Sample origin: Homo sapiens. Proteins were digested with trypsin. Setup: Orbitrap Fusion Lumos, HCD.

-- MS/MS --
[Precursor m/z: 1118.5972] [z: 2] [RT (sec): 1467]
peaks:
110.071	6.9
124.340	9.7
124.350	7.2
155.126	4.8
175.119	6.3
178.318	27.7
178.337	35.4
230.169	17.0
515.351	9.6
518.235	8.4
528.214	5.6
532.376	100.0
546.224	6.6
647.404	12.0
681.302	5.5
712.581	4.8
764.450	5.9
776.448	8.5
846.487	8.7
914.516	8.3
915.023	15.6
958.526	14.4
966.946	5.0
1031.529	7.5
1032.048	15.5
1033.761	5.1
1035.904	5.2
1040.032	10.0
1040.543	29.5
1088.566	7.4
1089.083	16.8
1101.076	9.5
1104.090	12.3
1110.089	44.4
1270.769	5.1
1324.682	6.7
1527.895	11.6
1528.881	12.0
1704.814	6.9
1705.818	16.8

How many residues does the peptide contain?
Number of residues: 15.

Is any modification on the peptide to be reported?
Yes. Present: a TMT 6/10/11-plex tag on K10 and a TMT 6/10/11-plex tag on K14.

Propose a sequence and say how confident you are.
SSFSHYSGLK(+229.16)HEDK(+229.16)R (0.99)

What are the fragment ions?
y1+ at 175.119 | y2+ at 532.376 | y3+ at 647.404 | y4+ at 776.448 | y6+ at 1270.769 | y9+ at 1527.895 | y9++ at 764.450 | y11++ at 914.516 | b5+ at 546.224 | b13+ at 1704.814 | b14++ at 1031.529 | y2-NH3+ at 515.351 | b5-H2O+ at 528.214 | a5+ at 518.235 | precursor-NH3++ at 1110.089 | immonium H at 110.071 | tag ion at 230.169 | y11++ iso1 at 915.023